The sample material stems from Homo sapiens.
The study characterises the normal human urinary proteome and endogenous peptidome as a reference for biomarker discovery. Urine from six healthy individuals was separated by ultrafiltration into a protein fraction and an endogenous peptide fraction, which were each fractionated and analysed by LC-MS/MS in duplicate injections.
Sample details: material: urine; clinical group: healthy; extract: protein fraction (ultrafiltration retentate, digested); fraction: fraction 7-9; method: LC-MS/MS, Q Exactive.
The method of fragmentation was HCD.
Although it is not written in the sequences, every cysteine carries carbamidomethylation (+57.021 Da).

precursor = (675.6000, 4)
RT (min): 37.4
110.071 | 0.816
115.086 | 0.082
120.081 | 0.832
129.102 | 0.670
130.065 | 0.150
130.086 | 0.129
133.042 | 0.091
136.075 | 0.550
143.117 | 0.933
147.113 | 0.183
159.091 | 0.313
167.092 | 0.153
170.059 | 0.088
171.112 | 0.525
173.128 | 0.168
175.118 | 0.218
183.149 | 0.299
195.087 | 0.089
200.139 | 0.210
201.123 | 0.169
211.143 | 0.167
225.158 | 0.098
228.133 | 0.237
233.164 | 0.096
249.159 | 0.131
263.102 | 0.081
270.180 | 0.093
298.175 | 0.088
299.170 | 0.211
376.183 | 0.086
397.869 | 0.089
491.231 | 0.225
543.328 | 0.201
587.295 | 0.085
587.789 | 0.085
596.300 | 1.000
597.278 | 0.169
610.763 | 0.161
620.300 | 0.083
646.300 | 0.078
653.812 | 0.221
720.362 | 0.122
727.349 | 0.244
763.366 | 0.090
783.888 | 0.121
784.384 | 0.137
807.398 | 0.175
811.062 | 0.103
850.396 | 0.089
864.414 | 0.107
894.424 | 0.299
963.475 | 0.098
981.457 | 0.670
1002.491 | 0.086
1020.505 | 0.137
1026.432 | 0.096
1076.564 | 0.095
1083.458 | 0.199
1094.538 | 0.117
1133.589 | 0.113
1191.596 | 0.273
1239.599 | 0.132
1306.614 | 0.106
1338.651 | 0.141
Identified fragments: 175.118 y1; 720.362 y6; 807.398 y7; 894.424 y8; 981.457 y9; 491.231 y9(2+); 1094.538 y10; 1191.596 y11; 596.300 y11(2+); 397.869 y11(3+); 1306.614 y12; 653.812 y12(2+); 727.349 y13(2+); 783.888 y14(2+); 171.112 b2; 270.180 b3; 1020.505 b9; 1133.589 b10; 587.295 y11-H2O(2+); 587.789 y11-NH3(2+); 1002.491 b9-H2O; 143.117 a2; 173.128 internal VT-CO; 183.149 internal PL-CO; 201.123 internal VT; 211.143 internal PL; 263.102 internal FD; 298.175 internal PLS; 376.183 internal LFD; 120.081 imm F; 136.075 imm Y; 784.384 y14(2+) isotope
Putative peptide: GLVTYRENSLLFDPLSSSSSNKER, 0.99
Elemental formula: C116H187N33O41
Backbone bonds with an ion: 13 of 23
From protein: Aminopeptidase N (ANPEP, P15144)
Measured neutral mass: 2698.371 Da
Stretches of unproven order: G1-L2, T4-S9, S19-E23